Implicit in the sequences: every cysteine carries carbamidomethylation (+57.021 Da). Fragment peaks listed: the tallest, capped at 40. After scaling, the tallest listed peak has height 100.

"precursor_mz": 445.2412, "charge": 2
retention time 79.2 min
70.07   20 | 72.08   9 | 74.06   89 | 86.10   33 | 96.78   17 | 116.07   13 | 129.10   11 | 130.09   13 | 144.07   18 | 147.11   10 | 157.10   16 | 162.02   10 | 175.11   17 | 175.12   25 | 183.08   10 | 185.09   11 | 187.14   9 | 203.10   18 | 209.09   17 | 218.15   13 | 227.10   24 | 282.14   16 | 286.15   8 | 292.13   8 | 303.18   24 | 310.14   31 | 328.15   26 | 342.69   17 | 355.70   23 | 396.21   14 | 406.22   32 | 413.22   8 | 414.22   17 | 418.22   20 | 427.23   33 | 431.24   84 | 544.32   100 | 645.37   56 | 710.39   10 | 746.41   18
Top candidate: [Acetyl]-TTTIQQR
Chance of being right: 0.50
Could also be: [Acetyl]-TTTLQQR (confidence 0.50)
Neutral mass: 888.468 Da
Matched peaks, assuming the first: {"175.12": "y1", "303.18": "y2", "431.24": "y3", "544.32": "y4", "645.37": "y5", "746.41": "y6", "144.07": "b1", "286.15": "y2-NH3", "413.22": "y3-H2O", "227.10": "b2-H2O", "328.15": "b3-H2O", "116.07": "a1", "175.11": "internal TT-CO", "185.09": "internal TT-H2O", "203.10": "internal TT", "74.06": "immonium T", "86.10": "immonium L/I"}

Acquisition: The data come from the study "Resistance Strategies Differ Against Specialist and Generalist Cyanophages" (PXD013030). Sample details: organism: Synechococcus; treatment: cyanophage infection. Digest: trypsin. Setup: Q Exactive, HCD.